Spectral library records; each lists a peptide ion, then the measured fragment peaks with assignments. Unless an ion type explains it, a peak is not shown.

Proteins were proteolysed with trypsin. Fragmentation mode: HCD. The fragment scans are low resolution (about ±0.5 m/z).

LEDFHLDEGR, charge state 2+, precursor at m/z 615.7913
	110.2;100 H immonium
	120.1;97 F immonium
	175.0;99 y1
	215.1;45 a2 or y2-NH3
	226.1;28 b2-NH3
	232.1;42 y2
	243.1;32 b2
	358.1;29 b3
	361.1;64 y3
	363.6;42 y6^2+
	476.1;47 y4
	589.3;89 y5
	726.3;71 y6
	873.3;31 y7
Chance of being right: 99%